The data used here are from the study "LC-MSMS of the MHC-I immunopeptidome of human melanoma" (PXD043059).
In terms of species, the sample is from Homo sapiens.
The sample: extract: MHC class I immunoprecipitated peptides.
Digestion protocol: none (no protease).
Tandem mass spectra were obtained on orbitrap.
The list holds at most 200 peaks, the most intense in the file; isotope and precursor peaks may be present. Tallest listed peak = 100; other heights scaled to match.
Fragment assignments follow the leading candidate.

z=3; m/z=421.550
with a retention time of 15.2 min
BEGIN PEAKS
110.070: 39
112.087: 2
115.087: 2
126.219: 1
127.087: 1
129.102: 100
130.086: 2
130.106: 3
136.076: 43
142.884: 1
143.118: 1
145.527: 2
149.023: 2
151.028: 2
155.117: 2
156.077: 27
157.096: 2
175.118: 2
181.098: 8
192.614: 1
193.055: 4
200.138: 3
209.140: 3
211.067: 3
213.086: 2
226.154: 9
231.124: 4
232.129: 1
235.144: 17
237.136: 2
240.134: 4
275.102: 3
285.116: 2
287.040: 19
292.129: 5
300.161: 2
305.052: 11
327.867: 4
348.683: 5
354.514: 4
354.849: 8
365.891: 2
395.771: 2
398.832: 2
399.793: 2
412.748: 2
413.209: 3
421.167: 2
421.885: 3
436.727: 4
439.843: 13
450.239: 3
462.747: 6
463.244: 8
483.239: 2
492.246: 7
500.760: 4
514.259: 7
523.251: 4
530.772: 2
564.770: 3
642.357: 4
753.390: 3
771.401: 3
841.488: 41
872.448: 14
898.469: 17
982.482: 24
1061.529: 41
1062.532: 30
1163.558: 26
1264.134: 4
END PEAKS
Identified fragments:
156.08 y1 +H
285.12 y2 +E
413.21 y3 +K
514.26 y4 +T
642.36 y5 +K
771.40 y6 +E
872.45 y7 +T
436.73 y7^2
500.76 y8^2 +Q
1163.56 y9 +Y
492.25 b4
753.39 y6-H2O
982.48 y8-H2O
235.14 a2
110.07 imm H
136.08 imm Y
Proposed sequence: VYQTEKTKEH (almost certain, 99%)
PTMs: none
Elemental formula: C55H87N15O19
Backbone bonds with an ion: 9 of 9
Protein: DnaJ homolog subfamily C member 7 (DNAJC7, Q99615)
Position in protein: 354-363
Neutral mass: 1261.628 Da